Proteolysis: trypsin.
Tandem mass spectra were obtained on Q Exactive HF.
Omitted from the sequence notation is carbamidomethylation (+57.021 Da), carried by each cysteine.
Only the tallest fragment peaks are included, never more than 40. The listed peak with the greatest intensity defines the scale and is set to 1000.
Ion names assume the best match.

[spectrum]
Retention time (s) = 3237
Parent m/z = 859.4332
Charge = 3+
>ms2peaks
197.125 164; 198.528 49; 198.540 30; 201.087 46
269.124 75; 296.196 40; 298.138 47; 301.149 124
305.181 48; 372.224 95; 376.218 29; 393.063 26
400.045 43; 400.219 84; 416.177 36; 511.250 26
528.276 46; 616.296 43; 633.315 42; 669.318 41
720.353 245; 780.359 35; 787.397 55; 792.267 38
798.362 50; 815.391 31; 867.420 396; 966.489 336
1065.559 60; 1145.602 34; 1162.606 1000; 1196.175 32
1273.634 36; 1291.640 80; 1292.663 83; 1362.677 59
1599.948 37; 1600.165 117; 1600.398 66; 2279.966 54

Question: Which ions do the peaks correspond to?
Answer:
* 305.18 = y3 +SAK
* 376.22 = y4 +A
* 633.32 = y6 +QE
* 720.35 = y7 +S
* 867.42 = y8 +F
* 966.49 = y9 +V
* 1065.56 = y10 +V
* 1162.61 = y11 +P
* 1291.64 = y12 +E
* 1362.68 = y13 +A
* 301.15 = b3 +VSN
* 400.22 = b4 +V
* 528.28 = b5 +Q
* 815.39 = b8 +GTE
* 616.30 = y6-NH3
* 1145.60 = y11-NH3
* 1273.63 = y12-H2O
* 511.25 = b5-NH3
* 669.32 = b7-NH3
* 798.36 = b8-NH3
* 372.22 = a4
* 787.40 = a8
* 201.09 = int. AE
* 296.20 = int. PVV
* 298.14 = int. AEP
* 416.18 = int. QGTE

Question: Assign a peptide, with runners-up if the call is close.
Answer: VSNVQGTEINATAEPVVFSQEASAK 99%

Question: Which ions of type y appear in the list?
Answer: y3, y4, y6, y7, y8, y9, y10, y11, y12 and y13.

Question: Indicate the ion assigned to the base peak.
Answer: The m/z 1162.606 peak is y11, meaning the last 11 residues (PVVFSQEASAK), charge 1+.

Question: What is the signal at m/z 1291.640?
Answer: m/z 1291.640 corresponds to y12, i.e. the last 12 residues (EPVVFSQEASAK), charge 1+.

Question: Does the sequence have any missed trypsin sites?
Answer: There are none.